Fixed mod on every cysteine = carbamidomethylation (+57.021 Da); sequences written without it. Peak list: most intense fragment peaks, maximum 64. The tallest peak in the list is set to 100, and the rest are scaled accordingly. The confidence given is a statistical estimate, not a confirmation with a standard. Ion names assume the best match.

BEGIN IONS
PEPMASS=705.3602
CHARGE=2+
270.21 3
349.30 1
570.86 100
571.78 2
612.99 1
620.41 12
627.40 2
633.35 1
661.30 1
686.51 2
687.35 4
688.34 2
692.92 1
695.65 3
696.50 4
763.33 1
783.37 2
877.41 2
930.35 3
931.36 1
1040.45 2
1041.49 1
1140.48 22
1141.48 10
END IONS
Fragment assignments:
930.35	y7
1140.48	y9
570.86	y9++
620.41	y10++
270.21	b3
627.40	b6
696.50	parent-H2O++
931.36	y7 isotope
1141.48	y9 isotope
ID: GIVPLFCDDVFK
Confidence: 0.90
Formula: C66H100N14O18S
Mass error: -0.2 ppm
Bonds covered: 4 of 11
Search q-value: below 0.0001
Order taken from the database: G1-I2, P4-L5, C7-K12

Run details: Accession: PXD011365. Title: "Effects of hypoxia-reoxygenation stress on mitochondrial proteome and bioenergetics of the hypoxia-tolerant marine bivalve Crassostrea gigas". organism=Magallana gigas. Experimental condition: material: gill mitochondria; extract: phosphoprotein-enriched mitochondrial proteins. The peptides result from digestion with trypsin. Fragment masses are of low resolution, good to about 0.5 m/z.